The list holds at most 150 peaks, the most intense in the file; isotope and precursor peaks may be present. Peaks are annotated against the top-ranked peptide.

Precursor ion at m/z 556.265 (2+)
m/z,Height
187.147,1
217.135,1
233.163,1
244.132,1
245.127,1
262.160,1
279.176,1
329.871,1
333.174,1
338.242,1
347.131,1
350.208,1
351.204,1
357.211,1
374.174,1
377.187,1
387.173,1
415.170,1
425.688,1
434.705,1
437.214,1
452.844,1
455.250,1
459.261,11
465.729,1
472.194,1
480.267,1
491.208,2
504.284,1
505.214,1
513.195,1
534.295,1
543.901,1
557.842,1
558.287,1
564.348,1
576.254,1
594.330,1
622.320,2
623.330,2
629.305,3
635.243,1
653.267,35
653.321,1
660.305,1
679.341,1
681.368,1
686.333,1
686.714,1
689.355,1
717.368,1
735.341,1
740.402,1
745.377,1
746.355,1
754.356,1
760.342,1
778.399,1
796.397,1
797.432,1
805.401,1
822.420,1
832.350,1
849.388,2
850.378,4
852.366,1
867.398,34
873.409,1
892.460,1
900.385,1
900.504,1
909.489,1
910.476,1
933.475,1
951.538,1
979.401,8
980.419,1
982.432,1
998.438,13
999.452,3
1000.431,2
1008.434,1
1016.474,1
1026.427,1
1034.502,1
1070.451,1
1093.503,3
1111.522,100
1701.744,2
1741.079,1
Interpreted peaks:
217.14 a_2
415.17 y_4-H2O
425.69 y_7-NH3 2+
437.21 b_7 2+
459.26 b_3
465.73 b_8 2+
491.21 y_8-NH3 2+
594.33 a_4
622.32 b_4
653.27 y_6
679.34 b_5
850.38 y_7-NH3
867.40 y_7
998.44 y_8
1111.52 precursor
Call: LMK(hib)YGGHGY (90%)
Modifications: hydroxyisobutyrylation on K3; Elemental formula: C51H74N12O14S; Calculated mass: 1110.5168 Da; Explained intensity: 75%; Bonds covered: 7 of 8; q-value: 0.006; Taxon: Mus musculus; Observed mass: 1110.515 Da; Termini: one end was not made by the enzyme; Order not fixed by the main ion series: G6-H7

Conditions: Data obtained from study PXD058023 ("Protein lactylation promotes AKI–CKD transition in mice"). Source organism: Mus musculus. The study asks whether protein lactylation drives the transition from acute kidney injury to chronic kidney disease in mice. Severe and moderate ischemic AKI models (35 or 25 min bilateral renal ischemia) were compared, and the lactylome of kidney tissue was profiled over time after injury. Sample details: material: kidney. Digestion: trypsin. What were the spectra measured on? timsTOF Pro. Where isotope peaks gave a fragment's charge, it was converted to its singly charged m/z.